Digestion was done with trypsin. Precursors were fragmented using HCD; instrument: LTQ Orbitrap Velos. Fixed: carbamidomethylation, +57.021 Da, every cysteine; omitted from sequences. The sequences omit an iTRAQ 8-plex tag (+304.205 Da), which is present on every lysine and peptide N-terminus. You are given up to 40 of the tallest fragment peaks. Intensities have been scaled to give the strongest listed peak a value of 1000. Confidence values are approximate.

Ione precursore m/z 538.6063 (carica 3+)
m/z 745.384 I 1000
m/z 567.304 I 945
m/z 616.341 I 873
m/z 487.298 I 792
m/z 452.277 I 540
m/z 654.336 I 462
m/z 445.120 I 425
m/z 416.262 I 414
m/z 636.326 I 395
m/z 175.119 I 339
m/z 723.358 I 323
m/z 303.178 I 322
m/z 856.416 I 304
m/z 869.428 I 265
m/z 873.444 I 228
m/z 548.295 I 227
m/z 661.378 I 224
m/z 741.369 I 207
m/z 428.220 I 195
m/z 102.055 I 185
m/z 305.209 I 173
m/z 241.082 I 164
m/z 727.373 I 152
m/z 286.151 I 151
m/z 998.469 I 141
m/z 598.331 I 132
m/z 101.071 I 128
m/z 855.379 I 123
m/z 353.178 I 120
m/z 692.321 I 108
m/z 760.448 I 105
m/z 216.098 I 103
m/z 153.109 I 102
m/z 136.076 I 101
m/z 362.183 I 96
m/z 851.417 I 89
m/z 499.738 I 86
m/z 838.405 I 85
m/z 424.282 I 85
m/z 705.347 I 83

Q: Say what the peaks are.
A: y6 at 745.384, b2 at 567.304, y5 at 616.341, y4 at 487.298, b1 at 452.277, b3 at 654.336, y3 at 416.262, b3-18 at 636.326, y1 at 175.119, b4-18 at 723.358, y2 at 303.178, y7-17 at 856.416, b5 at 869.428, y7 at 873.444, b4 at 741.369, y7-18(2+) at 428.220, E immonium at 102.055, intact tag at 305.209, y6-18 at 727.373, y2-17 at 286.151, b6 at 998.469, y5-18 at 598.331, Q immonium at 101.071, int. SQ at 216.098, b5-18 at 851.417, a1 at 424.282

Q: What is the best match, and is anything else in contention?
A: FDSSQEEALQR (99%)

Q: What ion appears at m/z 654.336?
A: At m/z 654.336: b3, corresponding to the first 3 residues (FDS), charge 1+.

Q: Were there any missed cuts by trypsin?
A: Missed sites: 0.